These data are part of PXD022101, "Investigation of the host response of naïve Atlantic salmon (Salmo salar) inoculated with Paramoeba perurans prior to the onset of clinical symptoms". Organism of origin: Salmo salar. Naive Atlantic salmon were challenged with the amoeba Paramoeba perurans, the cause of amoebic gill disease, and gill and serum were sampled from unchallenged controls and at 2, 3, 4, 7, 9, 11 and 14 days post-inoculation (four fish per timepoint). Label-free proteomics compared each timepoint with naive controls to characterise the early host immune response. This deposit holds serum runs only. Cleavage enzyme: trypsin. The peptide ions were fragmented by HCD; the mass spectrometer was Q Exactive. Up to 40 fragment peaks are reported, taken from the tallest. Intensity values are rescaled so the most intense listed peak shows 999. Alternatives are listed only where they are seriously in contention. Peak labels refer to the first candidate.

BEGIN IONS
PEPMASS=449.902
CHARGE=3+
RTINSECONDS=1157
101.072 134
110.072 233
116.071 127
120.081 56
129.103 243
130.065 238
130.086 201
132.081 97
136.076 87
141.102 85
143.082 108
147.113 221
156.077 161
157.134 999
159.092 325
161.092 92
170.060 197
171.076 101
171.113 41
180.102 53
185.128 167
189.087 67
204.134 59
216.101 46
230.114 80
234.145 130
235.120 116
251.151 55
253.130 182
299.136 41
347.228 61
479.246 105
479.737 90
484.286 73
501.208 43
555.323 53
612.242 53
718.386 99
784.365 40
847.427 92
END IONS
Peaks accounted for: {"y1": 147.113, "y2": 234.145, "y3": 347.228, "y4": 484.286, "y5": 555.323, "y6": 718.386, "y7": 847.427, "b2": 185.128, "y1-H2O": 129.103, "y1-NH3": 130.086, "y8-H2O++": 479.246, "y8-NH3++": 479.737, "a2": 157.134, "internal ST-CO": 161.092, "internal ST-H2O": 171.076, "internal ST": 189.087, "internal TQ": 230.114, "internal HI": 251.151, "internal EYAH": 501.208, "imm Q": 101.072, "imm H": 110.072, "imm Y": 136.076}
Sequence: AISTQEYAHISK
Estimated probability: 0.99
Theoretical neutral mass: 1346.6830 Da
Matched intensity: 63%
Bond coverage: 8 of 11
Protein: Periostin isoform X1 (LOC106612876, A0A1S3T049)
Position in protein: 110-121
Species: Salmo salar
Neutral mass: 1346.684 Da